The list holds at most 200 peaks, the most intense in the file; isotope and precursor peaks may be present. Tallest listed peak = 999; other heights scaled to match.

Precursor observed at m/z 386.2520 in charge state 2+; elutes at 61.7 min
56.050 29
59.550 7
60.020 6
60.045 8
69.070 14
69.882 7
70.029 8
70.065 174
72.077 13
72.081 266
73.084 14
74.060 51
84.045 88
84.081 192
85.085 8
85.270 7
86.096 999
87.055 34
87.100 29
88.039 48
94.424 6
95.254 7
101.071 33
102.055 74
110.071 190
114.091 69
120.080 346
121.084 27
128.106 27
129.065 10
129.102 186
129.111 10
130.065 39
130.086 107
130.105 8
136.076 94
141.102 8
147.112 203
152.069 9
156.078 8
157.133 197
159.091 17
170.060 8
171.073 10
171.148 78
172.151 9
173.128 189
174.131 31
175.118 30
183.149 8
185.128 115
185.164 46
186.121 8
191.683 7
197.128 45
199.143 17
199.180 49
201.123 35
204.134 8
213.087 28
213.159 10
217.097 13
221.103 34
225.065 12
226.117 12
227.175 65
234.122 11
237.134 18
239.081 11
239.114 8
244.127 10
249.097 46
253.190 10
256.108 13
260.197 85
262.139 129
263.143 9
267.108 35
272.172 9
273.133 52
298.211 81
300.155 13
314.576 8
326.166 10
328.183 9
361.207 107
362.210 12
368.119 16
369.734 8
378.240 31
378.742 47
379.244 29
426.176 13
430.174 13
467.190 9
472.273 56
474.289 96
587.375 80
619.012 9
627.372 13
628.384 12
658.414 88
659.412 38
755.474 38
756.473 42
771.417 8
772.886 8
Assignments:
72.081	immonium V
73.084	immonium V isotope
84.081	immonium K-NH3
85.085	immonium K-NH3 isotope
86.096	immonium L/I
87.100	immonium L/I isotope
88.039	immonium D
129.102	y_1-H2O
130.086	y_1-NH3
147.112	y_1
157.133	a_2
185.128	b_2
185.164	int. LV-CO
199.180	int. IL-CO
213.159	int. LV
227.175	int. IL
244.127	y_2-H2O
262.139	y_2
263.143	y_2 isotope
298.211	b_3
328.183	int. LVD
361.207	y_3
362.210	y_3 isotope
474.289	y_4
587.375	y_5
658.414	y_6
659.412	y_6 isotope
Hits:
#1 LAILVDK - 0.99
Molecular formula: C36H66N8O10
Precursor error: -1.0 ppm
Explained intensity: 54%
Backbone bonds with an ion: 6 of 6
Protein match: Reticulocalbin-3 (MEDL_57791, A0A8S3UI40)
Precursor neutral mass: 770.489 Da
Order not fixed by the main ion series: none

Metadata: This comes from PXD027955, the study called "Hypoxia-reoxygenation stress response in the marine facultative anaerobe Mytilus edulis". The sample analysed here came from Mytilus edulis. The sample: material: digestive gland mitochondria; extract: phosphoprotein enrichment; treatment: normoxic control. Proteolysis was carried out with trypsin. Recorded on Q Exactive.